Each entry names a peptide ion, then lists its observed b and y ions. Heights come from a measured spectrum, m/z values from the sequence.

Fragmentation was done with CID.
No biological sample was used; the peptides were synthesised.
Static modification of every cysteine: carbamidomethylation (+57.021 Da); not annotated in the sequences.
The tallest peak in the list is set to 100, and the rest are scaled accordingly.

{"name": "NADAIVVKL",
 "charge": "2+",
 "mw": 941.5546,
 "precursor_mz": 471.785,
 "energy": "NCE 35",
 "mzs": [186.087, 260.197, 301.114, 359.265, 372.151, 379.245, 406.237, 414.763, 458.334, 485.235, 571.418, 584.304, 642.455, 683.372, 757.482, 811.467, 828.519],
 "intensities": [31, 61, 9, 23, 22, 1, 100, 5, 51, 28, 27, 27, 26, 79, 86, 35, 5],
 "ann": ["b2", "y2", "b3", "y3", "b4", "y7(2+)", "b8(2+)", "y8(2+)", "y4", "b5", "y5", "b6", "y6", "b7", "y7", "b8", "y8"]}

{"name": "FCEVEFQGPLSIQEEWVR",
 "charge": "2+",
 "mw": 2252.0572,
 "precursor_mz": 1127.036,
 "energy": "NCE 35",
 "mzs": [437.149, 460.267, 536.217, 589.309, 628.835, 657.346, 665.260, 718.352, 794.910, 812.328, 846.410, 908.965, 940.387, 959.495, 997.408, 1046.526, 1094.461, 1159.611, 1207.545, 1256.663, 1294.577, 1313.685, 1407.661, 1441.743, 1535.720, 1588.812, 1664.762, 1717.854, 1793.805, 1816.923, 1979.884],
 "intensities": [4, 10, 4, 7, 2, 2, 8, 16, 4, 18, 37, 2, 27, 28, 18, 31, 4, 3, 9, 36, 9, 100, 10, 24, 4, 25, 2, 16, 8, 2, 4],
 "ann": ["b3", "y3", "b4", "y4", "y10(2+)", "y11(2+)", "b5", "y5", "y13(2+)", "b6", "y6", "y15(2+)", "b7", "y7", "b8", "y8", "b9", "y9", "b10", "y10", "b11", "y11", "b12", "y12", "b13", "y13", "b14", "y14", "b15", "y15", "b16"]}

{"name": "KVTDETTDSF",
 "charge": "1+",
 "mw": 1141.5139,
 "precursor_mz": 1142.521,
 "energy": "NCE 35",
 "mzs": [444.245, 570.241, 573.288, 674.336, 699.283, 775.383, 814.310, 890.410, 915.358, 977.442, 1014.426],
 "intensities": [14, 1, 8, 12, 2, 16, 1, 100, 6, 42, 2],
 "ann": ["b4", "y5", "b5", "b6", "y6", "b7", "y7", "b8", "y8", "b9", "y9"]}

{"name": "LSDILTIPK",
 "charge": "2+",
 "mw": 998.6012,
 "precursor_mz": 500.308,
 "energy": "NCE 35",
 "mzs": [147.113, 201.123, 244.166, 316.150, 357.250, 400.250, 429.234, 443.766, 458.297, 542.318, 571.381, 643.366, 684.465, 756.450, 799.492, 853.503, 886.524],
 "intensities": [1, 26, 44, 14, 18, 2, 24, 1, 39, 19, 56, 12, 18, 22, 100, 1, 27],
 "ann": ["y1", "b2", "y2", "b3", "y3", "y7(2+)", "b4", "y8(2+)", "y4", "b5", "y5", "b6", "y6", "b7", "y7", "b8", "y8"]}

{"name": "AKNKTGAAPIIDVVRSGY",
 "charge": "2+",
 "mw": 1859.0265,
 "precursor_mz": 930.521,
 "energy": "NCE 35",
 "mzs": [314.182, 442.277, 482.236, 543.325, 581.304, 590.838, 595.332, 600.346, 671.383, 680.373, 689.906, 709.886, 742.421, 767.957, 773.933, 795.400, 811.473, 830.954, 839.473, 895.002, 908.484, 952.557, 1021.568, 1065.641, 1118.620, 1180.668, 1189.658, 1260.695, 1279.737, 1317.716, 1378.805, 1418.764, 1546.859, 1660.902],
 "intensities": [2, 10, 6, 8, 5, 1, 2, 3, 10, 40, 3, 1, 36, 10, 11, 16, 6, 30, 20, 7, 17, 6, 3, 10, 100, 26, 41, 14, 4, 50, 6, 45, 5, 2],
 "ann": ["b3", "b4", "y4", "b5", "y5", "b12(2+)", "y11(2+)", "b6", "b7", "y6", "b14(2+)", "y14(2+)", "b8", "b15(2+)", "y15(2+)", "y7", "b16(2+)", "y16(2+)", "b9", "y17(2+)", "y8", "b10", "y9", "b11", "y10", "b12", "y11", "y12", "b13", "y13", "b14", "y14", "y15", "y16"]}